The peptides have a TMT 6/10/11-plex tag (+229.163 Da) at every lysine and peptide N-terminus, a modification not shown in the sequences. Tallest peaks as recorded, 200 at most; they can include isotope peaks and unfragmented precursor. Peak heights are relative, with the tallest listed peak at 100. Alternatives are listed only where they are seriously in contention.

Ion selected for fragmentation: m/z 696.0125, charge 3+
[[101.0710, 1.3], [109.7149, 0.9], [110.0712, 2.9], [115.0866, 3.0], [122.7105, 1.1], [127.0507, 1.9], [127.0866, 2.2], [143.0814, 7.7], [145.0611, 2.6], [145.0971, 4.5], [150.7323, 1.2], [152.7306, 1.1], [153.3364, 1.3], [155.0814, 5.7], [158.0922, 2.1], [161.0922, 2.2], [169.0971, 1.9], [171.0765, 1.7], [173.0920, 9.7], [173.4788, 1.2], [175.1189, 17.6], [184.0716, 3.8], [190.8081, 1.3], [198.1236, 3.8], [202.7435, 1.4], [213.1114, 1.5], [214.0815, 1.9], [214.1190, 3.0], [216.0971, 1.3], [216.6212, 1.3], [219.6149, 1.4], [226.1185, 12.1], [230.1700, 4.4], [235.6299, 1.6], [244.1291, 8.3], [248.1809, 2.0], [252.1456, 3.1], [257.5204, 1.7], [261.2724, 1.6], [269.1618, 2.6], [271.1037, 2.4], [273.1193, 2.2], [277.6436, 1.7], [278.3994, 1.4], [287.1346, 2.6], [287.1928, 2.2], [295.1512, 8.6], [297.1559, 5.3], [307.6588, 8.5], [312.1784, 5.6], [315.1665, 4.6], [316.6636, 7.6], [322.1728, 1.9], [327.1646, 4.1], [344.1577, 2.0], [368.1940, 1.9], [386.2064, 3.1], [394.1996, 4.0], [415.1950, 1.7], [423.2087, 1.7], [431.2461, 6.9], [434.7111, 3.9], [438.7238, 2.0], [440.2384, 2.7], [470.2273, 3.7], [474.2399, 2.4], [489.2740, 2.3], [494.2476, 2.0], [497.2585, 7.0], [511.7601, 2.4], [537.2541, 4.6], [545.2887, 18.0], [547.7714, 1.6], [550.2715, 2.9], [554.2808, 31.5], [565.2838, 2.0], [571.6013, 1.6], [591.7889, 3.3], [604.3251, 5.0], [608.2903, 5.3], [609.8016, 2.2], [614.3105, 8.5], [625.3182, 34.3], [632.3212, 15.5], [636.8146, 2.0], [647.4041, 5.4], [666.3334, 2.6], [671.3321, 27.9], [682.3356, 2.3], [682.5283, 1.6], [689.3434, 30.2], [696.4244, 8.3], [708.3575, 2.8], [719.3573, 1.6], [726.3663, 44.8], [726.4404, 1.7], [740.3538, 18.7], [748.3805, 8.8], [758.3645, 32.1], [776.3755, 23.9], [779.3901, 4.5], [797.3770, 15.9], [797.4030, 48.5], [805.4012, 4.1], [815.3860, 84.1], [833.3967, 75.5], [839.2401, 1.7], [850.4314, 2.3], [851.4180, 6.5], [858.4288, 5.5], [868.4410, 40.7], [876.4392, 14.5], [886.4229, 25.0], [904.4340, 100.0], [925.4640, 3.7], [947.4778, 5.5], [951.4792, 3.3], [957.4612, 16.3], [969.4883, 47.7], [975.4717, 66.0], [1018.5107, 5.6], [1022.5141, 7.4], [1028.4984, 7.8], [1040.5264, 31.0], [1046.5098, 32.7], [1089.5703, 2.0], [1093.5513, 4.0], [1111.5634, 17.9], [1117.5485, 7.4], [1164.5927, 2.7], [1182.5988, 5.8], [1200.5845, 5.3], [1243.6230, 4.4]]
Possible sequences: {"GGSGGSGSGAAAATAATAGGQHR": "almost certain, 99%"}
Modifications: only the fixed ones; Chemical formula: C79[13C]4H137N30[15N]O32; Observed mass: 2085.016 Da; Residues whose order the peaks leave open: G2-S3
What each peak is:
mz,ion
175.1189,y(1)
312.1784,y(2)
440.2384,y(3)
497.2585,y(4)
554.2808,y(5)
277.6436,y(5)^2+
625.3182,y(6)
726.3663,y(7)
797.4030,y(8)
868.4410,y(9)
969.4883,y(10)
1040.5264,y(11)
1111.5634,y(12)
1182.5988,y(13)
287.1928,b(1)
431.2461,b(3)
545.2887,b(5)
632.3212,b(6)
689.3434,b(7)
776.3755,b(8)
833.3967,b(9)
904.4340,b(10)
975.4717,b(11)
1046.5098,b(12)
1117.5485,b(13)
158.0922,y(1)-NH3
295.1512,y(2)-NH3
423.2087,y(3)-NH3
537.2541,y(5)-NH3
608.2903,y(6)-NH3
708.3575,y(7)-H2O
779.3901,y(8)-H2O
850.4314,y(9)-H2O
851.4180,y(9)-NH3
951.4792,y(10)-H2O
1022.5141,y(11)-H2O
511.7601,y(11)-H2O^2+
1093.5513,y(12)-H2O
547.7714,y(12)-NH3^2+
1164.5927,y(13)-H2O
614.3105,b(6)-H2O
671.3321,b(7)-H2O
758.3645,b(8)-H2O
815.3860,b(9)-H2O
886.4229,b(10)-H2O
957.4612,b(11)-H2O
1028.4984,b(12)-H2O
1200.5845,b(14)-H2O
604.3251,a(6)
748.3805,a(8)
805.4012,a(9)
876.4392,a(10)
947.4778,a(11)
1018.5107,a(12)
115.0866,int. AA-CO
127.0507,int. GS-H2O
143.0814,int. AA
145.0611,int. GS
145.0971,int. AT-CO
155.0814,int. AT-H2O
173.0920,int. AT
214.1190,int. AAA
216.0971,int. SGA
226.1185,int. AAT-H2O
244.1291,int. AAT
273.1193,int. GSGA
287.1346,int. SGAA
315.1665,int. AAAT
101.0710,Q immonium
110.0712,H immonium
230.1700,tag ion

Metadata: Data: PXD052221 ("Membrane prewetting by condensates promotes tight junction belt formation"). The sample is from Canis lupus familiaris. Experimental condition: strain: MDCK-II. The sample was digested using trypsin. For these measurements the instrument was Orbitrap Fusion Lumos.